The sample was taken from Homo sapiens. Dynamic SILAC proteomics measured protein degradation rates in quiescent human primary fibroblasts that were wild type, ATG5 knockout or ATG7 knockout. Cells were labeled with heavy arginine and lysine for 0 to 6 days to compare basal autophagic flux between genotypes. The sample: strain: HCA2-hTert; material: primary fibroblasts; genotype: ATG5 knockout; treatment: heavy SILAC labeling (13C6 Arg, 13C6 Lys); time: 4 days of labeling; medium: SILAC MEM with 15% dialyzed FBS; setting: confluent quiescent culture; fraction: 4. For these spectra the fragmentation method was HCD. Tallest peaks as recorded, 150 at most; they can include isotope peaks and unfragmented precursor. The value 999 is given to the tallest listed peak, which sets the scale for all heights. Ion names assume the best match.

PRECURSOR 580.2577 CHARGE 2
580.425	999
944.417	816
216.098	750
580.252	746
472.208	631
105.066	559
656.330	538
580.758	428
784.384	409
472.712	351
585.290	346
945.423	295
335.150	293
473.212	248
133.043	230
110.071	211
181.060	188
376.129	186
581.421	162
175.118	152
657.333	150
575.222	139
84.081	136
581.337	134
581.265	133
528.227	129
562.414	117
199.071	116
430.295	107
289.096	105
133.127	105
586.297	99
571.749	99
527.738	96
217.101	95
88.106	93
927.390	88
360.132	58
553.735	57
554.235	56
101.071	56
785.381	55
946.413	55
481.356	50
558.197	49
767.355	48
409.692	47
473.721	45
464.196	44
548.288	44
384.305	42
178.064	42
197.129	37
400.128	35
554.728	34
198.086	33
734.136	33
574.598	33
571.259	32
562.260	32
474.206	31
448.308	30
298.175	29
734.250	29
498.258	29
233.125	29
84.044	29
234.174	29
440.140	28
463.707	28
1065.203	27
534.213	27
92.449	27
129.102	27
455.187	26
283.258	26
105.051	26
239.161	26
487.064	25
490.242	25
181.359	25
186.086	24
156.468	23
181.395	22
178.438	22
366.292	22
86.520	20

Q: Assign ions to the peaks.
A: 944.417 -> y7+, 216.098 -> b2+, 472.208 -> y3+, 656.330 -> y5+, 784.384 -> y6+, 585.290 -> y4+, 945.423 -> y7+ isotope, 335.150 -> y2+, 473.212 -> y3+ isotope, 133.043 -> C(cam) immonium, 110.071 -> H immonium, 376.129 -> b3+, 175.118 -> y1+, 657.333 -> y5+ isotope, 575.222 -> b5+, 528.227 -> y8-NH3++, 199.071 -> b2-NH3+, 289.096 -> internal QC(cam), 586.297 -> y4+ isotope, 571.749 -> prec-NH3++, 217.101 -> b2+ isotope, 927.390 -> y7-NH3+, 360.132 -> internal C(cam)QA, 101.071 -> Q immonium, 785.381 -> y6+ isotope, 558.197 -> b5-NH3+, 767.355 -> y6-NH3+, 464.196 -> y7-NH3++, 198.086 -> b2-H2O+, 571.259 -> prec-H2O++, 84.044 -> Q-NH3 immonium, 455.187 -> y3-NH3+

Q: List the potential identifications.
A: SQC(cam)QAIHC(cam)R
Probability correct: 99%

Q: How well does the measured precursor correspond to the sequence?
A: Theory gives m/z 580.2584; the error is then -1.2 ppm.

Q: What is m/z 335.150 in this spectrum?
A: m/z 335.150 corresponds to y2+, i.e. the last 2 residues (CR), charge 1+.

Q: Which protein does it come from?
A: Leukotriene A-4 hydrolase (LTA4H, P09960), residues 134 to 142.